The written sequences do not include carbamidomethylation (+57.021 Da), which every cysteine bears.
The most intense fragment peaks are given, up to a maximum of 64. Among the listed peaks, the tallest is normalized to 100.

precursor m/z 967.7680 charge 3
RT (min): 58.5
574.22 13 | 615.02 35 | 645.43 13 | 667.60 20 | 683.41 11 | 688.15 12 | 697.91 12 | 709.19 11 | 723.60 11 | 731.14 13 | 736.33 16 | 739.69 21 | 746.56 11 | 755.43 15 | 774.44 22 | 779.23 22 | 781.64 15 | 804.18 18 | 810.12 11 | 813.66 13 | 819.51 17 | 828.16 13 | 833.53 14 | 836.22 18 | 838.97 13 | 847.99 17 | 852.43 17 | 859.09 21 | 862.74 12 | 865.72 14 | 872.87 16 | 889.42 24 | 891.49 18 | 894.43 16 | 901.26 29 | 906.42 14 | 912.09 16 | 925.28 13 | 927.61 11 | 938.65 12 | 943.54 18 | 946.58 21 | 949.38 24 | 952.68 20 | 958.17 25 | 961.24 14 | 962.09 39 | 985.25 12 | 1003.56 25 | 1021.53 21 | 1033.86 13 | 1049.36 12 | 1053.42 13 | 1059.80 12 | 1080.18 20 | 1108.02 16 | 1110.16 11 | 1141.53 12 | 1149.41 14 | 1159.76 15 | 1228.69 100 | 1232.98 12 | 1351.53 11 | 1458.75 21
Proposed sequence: MTEAPLM[Oxidation]CAYCVTEPGAGSDVAGIQTR (50%) or M[Oxidation]TEAPLMCAYCVTEPGAGSDVAGIQTR (40%)
These differ only in where the modification sits.
Protein match: Medium-chain specific acyl-CoA dehydrogenase, mitochondrial (ACADM, A0A6J0TTM5)
Position in protein: 150-176
What each peak is (best match): 615.02 = y(13)(2+); 645.43 = y(6); 946.58 = y(9); 962.09 = parent-18(3+); 1003.56 = y(10); 1021.53 = b(9); 1228.69 = y(13); 1458.75 = y(15)

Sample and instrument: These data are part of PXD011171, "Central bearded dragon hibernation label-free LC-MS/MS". Organism of origin: Pogona vitticeps. Tissue homogenized in RIPA buffer with protease inhibitors, trypsin digestion, nanoLC C18 60 min gradient, Orbitrap Fusion Lumos positive DDA, HCD with ion-trap MS2, label-free quantification, Mascot search. The protease used was trypsin. Measured on Orbitrap Fusion Lumos. Fragment masses are of low resolution, good to about 0.5 m/z.